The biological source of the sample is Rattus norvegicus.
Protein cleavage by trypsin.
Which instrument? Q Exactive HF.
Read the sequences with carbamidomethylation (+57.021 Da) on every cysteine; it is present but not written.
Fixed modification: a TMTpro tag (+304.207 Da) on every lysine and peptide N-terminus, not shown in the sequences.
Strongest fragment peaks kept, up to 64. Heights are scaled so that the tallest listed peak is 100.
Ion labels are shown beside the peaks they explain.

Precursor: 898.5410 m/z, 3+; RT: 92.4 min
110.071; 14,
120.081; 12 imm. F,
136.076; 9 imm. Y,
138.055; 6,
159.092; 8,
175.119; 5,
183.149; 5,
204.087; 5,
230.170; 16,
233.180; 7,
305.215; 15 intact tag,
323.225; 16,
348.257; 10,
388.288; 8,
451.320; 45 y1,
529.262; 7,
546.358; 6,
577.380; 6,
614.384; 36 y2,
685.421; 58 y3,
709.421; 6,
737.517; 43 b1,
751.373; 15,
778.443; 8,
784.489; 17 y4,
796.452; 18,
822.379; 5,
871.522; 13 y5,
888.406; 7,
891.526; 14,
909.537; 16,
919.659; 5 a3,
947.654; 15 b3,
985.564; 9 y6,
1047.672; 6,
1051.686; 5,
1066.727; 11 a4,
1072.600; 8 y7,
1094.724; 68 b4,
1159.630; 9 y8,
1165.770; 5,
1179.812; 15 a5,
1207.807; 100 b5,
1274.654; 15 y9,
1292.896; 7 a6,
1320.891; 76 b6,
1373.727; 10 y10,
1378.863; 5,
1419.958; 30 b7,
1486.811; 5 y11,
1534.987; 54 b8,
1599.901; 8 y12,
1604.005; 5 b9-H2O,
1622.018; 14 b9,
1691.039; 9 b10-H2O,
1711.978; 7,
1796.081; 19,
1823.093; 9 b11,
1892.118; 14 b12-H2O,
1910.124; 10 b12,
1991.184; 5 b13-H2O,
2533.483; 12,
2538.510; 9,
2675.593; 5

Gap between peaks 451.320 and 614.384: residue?
Peak-to-peak difference 163.064; matches tyrosine (Y), residue mass 163.063.

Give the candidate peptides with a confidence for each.
KPLFIIVDSSNSVAYK
Assignment confidence: secure, 99%

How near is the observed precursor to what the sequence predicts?
The error is +1.0 ppm, given a calculated m/z of 898.5401.

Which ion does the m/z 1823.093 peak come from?
Peak at m/z 1823.093, assigned b11: the first 11 residues (KPLFIIVDSSN), charge 1+.